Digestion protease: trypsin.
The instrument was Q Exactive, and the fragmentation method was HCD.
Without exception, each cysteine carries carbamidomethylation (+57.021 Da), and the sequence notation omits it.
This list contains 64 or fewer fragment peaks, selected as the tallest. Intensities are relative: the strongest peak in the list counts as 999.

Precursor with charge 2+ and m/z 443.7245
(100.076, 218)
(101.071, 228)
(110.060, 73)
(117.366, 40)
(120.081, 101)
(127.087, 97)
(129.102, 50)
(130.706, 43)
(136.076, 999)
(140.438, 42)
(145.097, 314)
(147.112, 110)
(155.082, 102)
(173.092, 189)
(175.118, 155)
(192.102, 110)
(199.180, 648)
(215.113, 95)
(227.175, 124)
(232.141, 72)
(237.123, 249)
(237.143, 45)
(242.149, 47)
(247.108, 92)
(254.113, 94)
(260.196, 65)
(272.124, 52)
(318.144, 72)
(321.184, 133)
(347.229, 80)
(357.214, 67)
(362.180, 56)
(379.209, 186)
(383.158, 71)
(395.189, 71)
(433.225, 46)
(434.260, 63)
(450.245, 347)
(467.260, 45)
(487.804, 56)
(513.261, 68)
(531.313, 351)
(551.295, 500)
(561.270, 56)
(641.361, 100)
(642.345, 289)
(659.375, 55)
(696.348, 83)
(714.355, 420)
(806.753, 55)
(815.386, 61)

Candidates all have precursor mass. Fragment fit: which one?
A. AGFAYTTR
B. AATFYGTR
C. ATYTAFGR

Pick C, ATYTAFGR.

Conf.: almost certain, 99%
Labelled peaks:
120.081 → imm(F)
136.076 → imm(Y)
145.097 → a2
155.082 → b2-H2O
173.092 → b2
175.118 → y1
215.113 → y2-NH3
232.141 → y2
318.144 → b3-H2O
362.180 → y3-NH3
379.209 → y3
433.225 → y4-NH3
450.245 → y4
551.295 → y5
696.348 → y6-H2O
714.355 → y6
Further peaks fit a co-eluting peptide: LLQPSSIK/2 at m/z 443.27, with y1 147.112, b2 227.175, y2 260.196, y3 347.229, y4 434.260, y5 531.313, y6 659.375